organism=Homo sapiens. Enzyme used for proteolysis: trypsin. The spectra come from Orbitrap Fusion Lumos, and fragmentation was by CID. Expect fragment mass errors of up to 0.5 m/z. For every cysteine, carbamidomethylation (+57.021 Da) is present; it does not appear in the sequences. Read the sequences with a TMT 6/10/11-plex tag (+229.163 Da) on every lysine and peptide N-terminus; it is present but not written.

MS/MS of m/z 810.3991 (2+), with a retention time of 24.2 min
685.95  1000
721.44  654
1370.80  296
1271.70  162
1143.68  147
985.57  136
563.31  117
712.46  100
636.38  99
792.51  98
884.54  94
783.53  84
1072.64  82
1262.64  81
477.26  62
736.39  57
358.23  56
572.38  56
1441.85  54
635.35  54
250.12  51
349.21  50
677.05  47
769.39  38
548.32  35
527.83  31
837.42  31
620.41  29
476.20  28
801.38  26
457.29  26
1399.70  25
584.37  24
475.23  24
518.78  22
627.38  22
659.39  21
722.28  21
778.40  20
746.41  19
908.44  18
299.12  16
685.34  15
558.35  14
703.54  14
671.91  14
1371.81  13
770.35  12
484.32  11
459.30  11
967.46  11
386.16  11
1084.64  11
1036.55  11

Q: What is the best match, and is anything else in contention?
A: QPEQATTSAQVAC (99%)

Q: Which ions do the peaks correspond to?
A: 1370.80 [b11] | 1271.70 [b10] | 1143.68 [b9] | 985.57 [b7] | 712.46 [b4] | 884.54 [b6] | 783.53 [b5] | 1072.64 [b8] | 1262.64 [y12] | 477.26 [y4] | 736.39 [y7] | 358.23 [b1] | 1441.85 [b12] | 635.35 [y6] | 250.12 [y2] | 349.21 [y3] | 548.32 [y5] | 837.42 [y8] | 801.38 [p-18^2] | 584.37 [b3] | 1371.81 [b11 iso1] | 459.30 [y4-18]

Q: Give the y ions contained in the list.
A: y2, y3, y4, y5, y6, y7, y8 and y12.

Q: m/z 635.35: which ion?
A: Identity of m/z 635.35: y6 - the last 6 residues (SAQVAC), charge 1+.

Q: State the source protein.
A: DNA ligase 1 (LIG1, P18858), residues 883 to 895.